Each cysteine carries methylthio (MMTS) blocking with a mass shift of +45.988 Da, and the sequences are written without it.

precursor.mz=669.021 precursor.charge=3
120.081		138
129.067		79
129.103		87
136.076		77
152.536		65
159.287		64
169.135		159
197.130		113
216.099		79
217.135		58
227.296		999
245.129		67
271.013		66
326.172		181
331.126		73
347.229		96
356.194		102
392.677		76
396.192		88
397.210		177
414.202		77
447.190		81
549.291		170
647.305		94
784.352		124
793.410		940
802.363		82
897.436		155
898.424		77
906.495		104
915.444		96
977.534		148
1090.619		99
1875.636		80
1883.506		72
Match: TNDLEQTLLALPFSDSLK, 99%
Mods: none
Elemental formula: C89H145N21O31
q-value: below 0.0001
Fragment matches: 120.081 is imm F | 129.103 is y1-H2O | 216.099 is b2 | 217.135 is PF-CO internal | 245.129 is PF internal | 331.126 is b3 | 347.229 is y3 | 397.210 is y7²⁺ | 447.190 is PFSD internal | 549.291 is y5 | 647.305 is PFSDSL internal | 784.352 is b7-H2O | 793.410 is y7 | 802.363 is b7 | 897.436 is b8-H2O | 898.424 is b8-NH3 | 906.495 is y8 | 915.444 is b8 | 977.534 is y9 | 1090.619 is y10

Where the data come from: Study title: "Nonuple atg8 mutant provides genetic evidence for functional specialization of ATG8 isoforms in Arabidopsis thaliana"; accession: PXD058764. Organism: Arabidopsis thaliana. The proteins were cleaved with trypsin. MS instrument: Orbitrap Exploris 480 | fragmentation: HCD.